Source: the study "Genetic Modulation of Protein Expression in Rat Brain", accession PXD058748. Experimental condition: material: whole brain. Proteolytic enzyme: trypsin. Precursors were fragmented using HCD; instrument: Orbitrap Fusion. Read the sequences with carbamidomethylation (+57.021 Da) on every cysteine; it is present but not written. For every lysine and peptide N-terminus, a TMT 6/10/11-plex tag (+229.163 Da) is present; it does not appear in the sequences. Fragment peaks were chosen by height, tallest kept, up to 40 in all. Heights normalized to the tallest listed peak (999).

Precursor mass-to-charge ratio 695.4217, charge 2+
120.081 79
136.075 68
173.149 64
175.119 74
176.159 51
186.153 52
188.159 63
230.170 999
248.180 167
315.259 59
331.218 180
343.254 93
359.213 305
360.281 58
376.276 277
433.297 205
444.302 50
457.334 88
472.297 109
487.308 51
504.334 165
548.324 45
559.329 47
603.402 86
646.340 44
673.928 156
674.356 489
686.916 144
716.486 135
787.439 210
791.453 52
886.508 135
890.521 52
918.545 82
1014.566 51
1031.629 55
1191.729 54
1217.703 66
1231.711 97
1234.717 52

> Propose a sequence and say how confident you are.
EISDLVQK (very high)

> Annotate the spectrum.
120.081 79 ?
136.075 68 ?
173.149 64 ?
175.119 74 ?
176.159 51 ?
186.153 52 ?
188.159 63 ?
230.170 999 intact tag
248.180 167 ?
315.259 59 ?
331.218 180 a1
343.254 93 ?
359.213 305 b1
360.281 58 ?
376.276 277 y1
433.297 205 ?
444.302 50 a2
457.334 88 ?
472.297 109 b2
487.308 51 y2-NH3
504.334 165 y2
548.324 45 ?
559.329 47 b3
603.402 86 y3
646.340 44 ?
673.928 156 ?
674.356 489 b4
686.916 144 ?
716.486 135 y4
787.439 210 b5
791.453 52 ?
886.508 135 b6
890.521 52 ?
918.545 82 y6
1014.566 51 b7
1031.629 55 y7
1191.729 54 ?
1217.703 66 ?
1231.711 97 ?
1234.717 52 ?